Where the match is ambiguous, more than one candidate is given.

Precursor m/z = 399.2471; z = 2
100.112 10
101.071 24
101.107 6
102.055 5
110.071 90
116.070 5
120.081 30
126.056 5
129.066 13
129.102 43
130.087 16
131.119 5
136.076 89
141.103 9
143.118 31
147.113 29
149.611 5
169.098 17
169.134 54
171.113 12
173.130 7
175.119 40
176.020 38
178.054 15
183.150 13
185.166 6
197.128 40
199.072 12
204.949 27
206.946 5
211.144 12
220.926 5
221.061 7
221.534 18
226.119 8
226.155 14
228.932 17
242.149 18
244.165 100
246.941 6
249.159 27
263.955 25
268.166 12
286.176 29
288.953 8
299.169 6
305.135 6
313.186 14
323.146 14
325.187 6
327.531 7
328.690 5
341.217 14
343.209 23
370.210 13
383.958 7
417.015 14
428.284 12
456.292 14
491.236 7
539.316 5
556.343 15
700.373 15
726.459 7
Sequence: AGIQAIPK [99%]
Mods: none; Formula: C36H64N10O10; Mass error: -1.3 ppm; Residues the ladder does not order: A5-I6
Fragment ions:
100.112 10 ?
101.071 24 a(2)
101.107 6 Imm-K
102.055 5 ?
110.071 90 ?
116.070 5 ?
120.081 30 ?
126.056 5 ?
129.066 13 b(2)
129.102 43 y(1)-18
130.087 16 y(1)-17
131.119 5 ?
136.076 89 ?
141.103 9 ?
143.118 31 ?
147.113 29 y(1)
149.611 5 ?
169.098 17 ?
169.134 54 ?
171.113 12 ?
173.130 7 ?
175.119 40 ?
176.020 38 ?
178.054 15 ?
183.150 13 ?
185.166 6 ?
197.128 40 ?
199.072 12 ?
204.949 27 ?
206.946 5 ?
211.144 12 ?
220.926 5 ?
221.061 7 ?
221.534 18 ?
226.119 8 ?
226.155 14 y(2)-18
228.932 17 ?
242.149 18 b(3)
244.165 100 y(2)
246.941 6 ?
249.159 27 ?
263.955 25 ?
268.166 12 ?
286.176 29 ?
288.953 8 ?
299.169 6 internal-GIQ
305.135 6 ?
313.186 14 internal-IQA
323.146 14 ?
325.187 6 ?
327.531 7 ?
328.690 5 ?
341.217 14 ?
343.209 23 ?
370.210 13 b(4)
383.958 7 ?
417.015 14 ?
428.284 12 y(4)
456.292 14 ?
491.236 7 ?
539.316 5 y(5)-17
556.343 15 y(5)
700.373 15 ?
726.459 7 y(7)

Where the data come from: Protease used: trypsin. The measurements were made on Orbitrap Fusion. The peak lists were processed by MaxQuant, which moves fragments of known charge to their 1+ m/z.